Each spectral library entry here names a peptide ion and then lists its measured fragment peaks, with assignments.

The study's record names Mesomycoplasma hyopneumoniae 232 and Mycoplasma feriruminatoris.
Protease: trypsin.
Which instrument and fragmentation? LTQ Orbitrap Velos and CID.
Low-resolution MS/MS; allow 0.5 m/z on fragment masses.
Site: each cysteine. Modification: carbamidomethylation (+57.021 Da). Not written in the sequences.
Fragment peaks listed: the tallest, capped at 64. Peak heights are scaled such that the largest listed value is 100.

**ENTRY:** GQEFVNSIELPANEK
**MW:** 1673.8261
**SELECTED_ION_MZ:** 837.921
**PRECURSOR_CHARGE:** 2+
Mass | relative abundance | label
315.2 | 3 | b3
390.1 | 5 | y3
412.2 | 4 | 
462.2 | 3 | b4
516.3 | 3 | 
540.3 | 3 | y5-H2O
541.3 | 5 | y5-NH3
543.3 | 3 | b5-H2O
544.4 | 2 | 
558.3 | 100 | y5
559.3 | 22 | y5 M+1
561.3 | 5 | b5
562.3 | 2 | b5 M+1
627.4 | 2 | 
653.4 | 3 | y6-H2O
654.4 | 2 | 
658.4 | 4 | b6-NH3
671.4 | 34 | y6
672.4 | 11 | y6 M+1
727.4 | 6 | 
745.3 | 5 | 
746.2 | 2 | 
762.3 | 4 | b7
782.4 | 4 | y7-H2O
783.4 | 3 | 
800.4 | 49 | y7
801.4 | 18 | y7 M+1
802.5 | 3 | 
857.4 | 4 | b8-H2O
858.4 | 11 | b8-NH3
859.4 | 3 | b8-NH3 M+1
875.4 | 5 | b8
876.5 | 2 | b8 M+1
913.5 | 17 | y8
914.6 | 9 | y8 M+1
915.5 | 2 | 
986.5 | 5 | b9-H2O
987.4 | 9 | b9-NH3
988.5 | 3 | b9-NH3 M+1
1000.5 | 17 | y9
1001.5 | 9 | y9 M+1
1004.4 | 7 | b9
1005.3 | 5 | b9 M+1
1082.6 | 5 | 
1083.6 | 2 | 
1096.5 | 3 | y10-H2O
1097.6 | 6 | y10-NH3
1098.7 | 3 | y10-NH3 M+1
1099.6 | 10 | b10-H2O
1100.5 | 12 | b10-NH3
1101.5 | 5 | b10-NH3 M+1
1114.6 | 36 | y10
1115.6 | 19 | y10 M+1
1116.7 | 4 | 
1117.6 | 35 | b10
1118.6 | 15 | b10 M+1
1119.6 | 4 | 
1196.7 | 2 | 
1213.7 | 10 | y11
1214.7 | 6 | 
1360.7 | 6 | y12
1361.7 | 3 | y12 M+1
1489.7 | 3 | y13
1528.8 | 2 | b14
How sure: 99%

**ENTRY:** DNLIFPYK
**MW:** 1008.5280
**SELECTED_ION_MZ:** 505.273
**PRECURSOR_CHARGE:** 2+
Mass | relative abundance | label
150.0 | 7 | 
185.0 | 3 | 
195.0 | 3 | 
212.0 | 5 | b2-H2O
213.1 | 4 | 
217.2 | 4 | 
226.2 | 4 | 
230.0 | 27 | b2
231.1 | 3 | 
244.1 | 6 | 
245.1 | 5 | 
261.1 | 3 | 
263.2 | 8 | 
315.1 | 8 | a3
325.2 | 4 | b3-H2O
343.1 | 32 | b3
344.2 | 4 | 
358.2 | 10 | 
363.3 | 3 | 
390.6 | 3 | 
391.4 | 4 | 
393.3 | 3 | 
407.2 | 24 | y3
408.3 | 6 | y3 M+1
411.2 | 21 | 
422.2 | 7 | 
428.3 | 5 | a4
438.4 | 5 | 
439.3 | 13 | b4-NH3
441.4 | 3 | 
456.2 | 27 | b4
457.3 | 8 | b4 M+1
460.5 | 3 | 
461.4 | 4 | 
463.1 | 6 | 
468.2 | 11 | 
469.5 | 5 | 
470.5 | 3 | 
472.8 | 3 | 
477.2 | 3 | 
479.2 | 3 | 
507.3 | 5 | 
554.3 | 100 | y4
555.3 | 27 | y4 M+1
578.4 | 6 | 
584.9 | 6 | 
586.3 | 5 | b5-NH3
603.4 | 9 | b5
604.4 | 3 | b5 M+1
620.6 | 4 | 
635.4 | 7 | 
651.5 | 3 | 
667.5 | 68 | y5
668.4 | 24 | y5 M+1
693.8 | 5 | 
725.5 | 6 | 
730.4 | 26 | 
750.4 | 9 | 
780.5 | 24 | y6
781.5 | 12 | y6 M+1
791.5 | 4 | 
843.5 | 86 | 
844.4 | 4 | 
861.4 | 8 | 
How sure: 95%